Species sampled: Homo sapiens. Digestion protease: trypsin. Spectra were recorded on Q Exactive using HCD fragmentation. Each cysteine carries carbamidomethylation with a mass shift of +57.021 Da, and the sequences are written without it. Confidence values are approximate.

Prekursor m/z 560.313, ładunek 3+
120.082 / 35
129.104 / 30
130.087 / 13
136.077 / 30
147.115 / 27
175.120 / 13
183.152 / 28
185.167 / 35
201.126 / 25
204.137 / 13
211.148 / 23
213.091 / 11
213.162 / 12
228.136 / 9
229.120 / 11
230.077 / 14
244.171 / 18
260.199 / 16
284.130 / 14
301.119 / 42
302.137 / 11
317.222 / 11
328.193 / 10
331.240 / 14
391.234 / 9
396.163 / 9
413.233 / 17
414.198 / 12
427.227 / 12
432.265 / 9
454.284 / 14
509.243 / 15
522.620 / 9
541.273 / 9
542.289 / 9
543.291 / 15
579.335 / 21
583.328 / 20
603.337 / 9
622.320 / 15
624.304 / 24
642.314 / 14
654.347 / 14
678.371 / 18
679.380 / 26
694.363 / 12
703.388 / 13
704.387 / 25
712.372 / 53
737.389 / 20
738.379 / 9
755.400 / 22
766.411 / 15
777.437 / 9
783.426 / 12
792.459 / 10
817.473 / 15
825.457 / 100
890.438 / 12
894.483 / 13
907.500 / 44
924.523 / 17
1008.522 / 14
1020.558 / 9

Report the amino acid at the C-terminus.
K, lysine.

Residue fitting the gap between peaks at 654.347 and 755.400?
Difference 101.053, in line with threonine (T) (residue mass 101.048).

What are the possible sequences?
IPLTDNTVIEEHLGK
Match confidence: near certain, 99%

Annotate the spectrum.
147.115: y1, 204.137: y2, 317.222: y3, 454.284: y4, 583.328: y5, 712.372: y6, 825.457: y7, 413.233: y7++, 924.523: y8, 783.426: y14++, 522.620: y14+++, 211.148: b2, 654.347: b6, 755.400: b7, 129.104: y1-H2O, 130.087: y1-NH3, 694.363: y6-H2O, 907.500: y8-NH3, 737.389: b7-H2O, 738.379: b7-NH3, 183.152: a2, 185.167: internal VI-CO, 201.126: internal TV, 213.162: internal VI, 427.227: internal PLTD, 509.243: internal IEEH, 642.314: internal PLTDNT